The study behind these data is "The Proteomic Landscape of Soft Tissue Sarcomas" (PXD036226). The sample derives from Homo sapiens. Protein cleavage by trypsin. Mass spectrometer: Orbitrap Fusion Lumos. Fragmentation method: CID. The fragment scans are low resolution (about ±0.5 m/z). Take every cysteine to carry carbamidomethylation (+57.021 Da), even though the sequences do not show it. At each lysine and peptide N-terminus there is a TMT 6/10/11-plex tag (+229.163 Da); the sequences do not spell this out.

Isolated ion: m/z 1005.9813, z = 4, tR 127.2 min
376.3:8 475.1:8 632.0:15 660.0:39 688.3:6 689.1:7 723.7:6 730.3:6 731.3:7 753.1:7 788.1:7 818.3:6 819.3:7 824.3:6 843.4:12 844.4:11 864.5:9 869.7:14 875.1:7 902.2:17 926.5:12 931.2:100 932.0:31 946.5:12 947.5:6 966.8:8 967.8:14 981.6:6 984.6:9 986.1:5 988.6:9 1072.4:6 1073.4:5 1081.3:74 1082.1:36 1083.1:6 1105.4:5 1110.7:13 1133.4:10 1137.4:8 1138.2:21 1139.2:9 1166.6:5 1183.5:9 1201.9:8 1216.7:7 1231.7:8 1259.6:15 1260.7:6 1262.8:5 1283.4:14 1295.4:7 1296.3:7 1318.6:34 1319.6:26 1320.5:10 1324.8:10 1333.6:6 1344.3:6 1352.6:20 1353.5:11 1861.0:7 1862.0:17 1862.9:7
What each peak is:
475.1  y4+
946.5  y8+
1318.6  y11+
660.0  y11++
902.2  y15++
1081.3  y18++
1201.9  y20++
818.3  b5+
1133.4  b7+
1262.8  b8+
632.0  b8++
1861.0  b13+
931.2  b13++
1166.6  b17++
1295.4  b19++
1352.6  b20++
730.3  b4-NH3+
1105.4  a7+
947.5  y8+ iso1
1319.6  y11+ iso1
Best match: TQCQAWEELEDQLPNFLEELPDCPCTLTQAR
Estimated probability: 0.90
PTMs: only the fixed ones; Molecular formula: C169[13C]4H267N44[15N]O59S3; Monoisotopic mass: 4019.8542 Da; Residues whose order the peaks leave open: T1-A5, W6-E7, L9-D11, Q12-L13, P14-F16, P21-C23, P24-L27, T28-R31